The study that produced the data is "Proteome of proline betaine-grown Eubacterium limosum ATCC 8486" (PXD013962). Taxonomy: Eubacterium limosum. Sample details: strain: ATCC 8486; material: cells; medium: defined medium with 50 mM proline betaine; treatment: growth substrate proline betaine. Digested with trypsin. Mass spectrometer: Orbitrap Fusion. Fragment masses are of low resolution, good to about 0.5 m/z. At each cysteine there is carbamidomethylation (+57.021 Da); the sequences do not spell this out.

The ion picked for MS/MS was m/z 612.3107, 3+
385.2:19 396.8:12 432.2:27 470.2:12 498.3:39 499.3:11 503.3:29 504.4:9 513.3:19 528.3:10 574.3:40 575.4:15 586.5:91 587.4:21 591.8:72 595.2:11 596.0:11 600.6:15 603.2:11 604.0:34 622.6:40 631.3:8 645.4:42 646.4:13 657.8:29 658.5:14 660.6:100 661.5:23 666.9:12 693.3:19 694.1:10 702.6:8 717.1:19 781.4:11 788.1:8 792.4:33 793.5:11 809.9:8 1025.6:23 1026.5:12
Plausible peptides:
1. ESDAILREEFAAAGLDK: 0.99
Modifications: none
Calculated mass: 1833.9109 Da
Share of listed intensity explained: 63%
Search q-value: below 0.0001
Precursor neutral mass: 1833.910 Da
Interpreted peaks:
385.2  b4-18
396.8  y8^2
432.2  y4
498.3  b5-18
499.3  b5-18 isotope
503.3  y5
504.4  y5 isotope
513.3  b9-18^2
574.3  y6
575.4  y6 isotope
604.0  y11^2
622.6  b11-18^2
631.3  b11^2
645.4  y7
646.4  y7 isotope
657.8  b12-18^2
660.6  y12^2
666.9  b12^2
693.3  b13-18^2
702.6  b13^2
717.1  y13^2
792.4  y8
793.5  y8 isotope
809.9  y15^2